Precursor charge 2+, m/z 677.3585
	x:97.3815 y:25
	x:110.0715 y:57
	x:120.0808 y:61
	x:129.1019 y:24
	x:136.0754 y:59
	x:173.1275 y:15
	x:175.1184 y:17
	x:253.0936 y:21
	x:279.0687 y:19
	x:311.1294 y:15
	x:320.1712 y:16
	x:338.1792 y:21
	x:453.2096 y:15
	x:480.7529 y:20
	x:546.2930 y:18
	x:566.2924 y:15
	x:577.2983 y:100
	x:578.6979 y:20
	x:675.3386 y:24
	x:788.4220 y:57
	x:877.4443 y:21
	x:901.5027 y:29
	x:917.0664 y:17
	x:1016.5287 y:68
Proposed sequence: SLHDLLEQSVGR (99%)
Chemical formula: C57H96N18O20
Calculated mass: 1352.7048 Da
Intensity explained: 63%
Bonds covered: 7 of 11
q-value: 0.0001
Neutral mass: 1352.702 Da
Fragment assignments:
	x:97.3815 y:25 id:unknown
	x:110.0715 y:57 id:imm. H
	x:120.0808 y:61 id:unknown
	x:129.1019 y:24 id:unknown
	x:136.0754 y:59 id:unknown
	x:173.1275 y:15 id:a2
	x:175.1184 y:17 id:y1
	x:253.0936 y:21 id:HD internal
	x:279.0687 y:19 id:unknown
	x:311.1294 y:15 id:unknown
	x:320.1712 y:16 id:b3-H2O
	x:338.1792 y:21 id:b3
	x:453.2096 y:15 id:b4
	x:480.7529 y:20 id:unknown
	x:546.2930 y:18 id:y5
	x:566.2924 y:15 id:b5
	x:577.2983 y:100 id:y10++
	x:578.6979 y:20 id:unknown
	x:675.3386 y:24 id:y6
	x:788.4220 y:57 id:y7
	x:877.4443 y:21 id:unknown
	x:901.5027 y:29 id:y8
	x:917.0664 y:17 id:unknown
	x:1016.5287 y:68 id:y9

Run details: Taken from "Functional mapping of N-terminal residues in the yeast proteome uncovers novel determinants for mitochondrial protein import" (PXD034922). The material is from Saccharomyces cerevisiae. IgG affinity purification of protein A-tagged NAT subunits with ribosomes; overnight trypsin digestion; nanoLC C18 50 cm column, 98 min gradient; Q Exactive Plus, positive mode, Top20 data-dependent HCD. Recorded for this sample: strain: BY4741; material: cells; genotype: NAT3-protein A tagged; treatment: bait Nat3p (NatB); extract: IgG affinity purification of translating ribosomes (sel-TRAP). Proteolytic enzyme: trypsin. Fragmentation technique: HCD.